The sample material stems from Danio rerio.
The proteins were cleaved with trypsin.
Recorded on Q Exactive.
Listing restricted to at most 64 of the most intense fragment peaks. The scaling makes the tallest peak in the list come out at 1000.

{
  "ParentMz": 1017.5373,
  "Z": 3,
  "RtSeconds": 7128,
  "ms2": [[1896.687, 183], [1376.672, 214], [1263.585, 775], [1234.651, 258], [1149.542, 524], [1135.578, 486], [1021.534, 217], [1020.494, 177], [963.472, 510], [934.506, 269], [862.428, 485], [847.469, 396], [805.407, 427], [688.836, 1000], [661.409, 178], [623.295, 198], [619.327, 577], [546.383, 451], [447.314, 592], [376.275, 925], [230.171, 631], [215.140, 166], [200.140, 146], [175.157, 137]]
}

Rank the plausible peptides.
#1 (+229.16)-SQSSWGTGENILTLLVNSSGEDVAK(+229.16) (confident)

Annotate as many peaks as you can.
215.14 internal LT, 230.17 cleaved tag, 376.28 y1, 447.31 y2, 546.38 y3, 619.33 b4, 661.41 y4, 805.41 b5, 847.47 y6, 862.43 b6, 934.51 y7, 963.47 b7, 1020.49 b8, 1021.53 y8, 1135.58 y9, 1149.54 b9, 1234.65 y10, 1263.59 b10, 1376.67 b11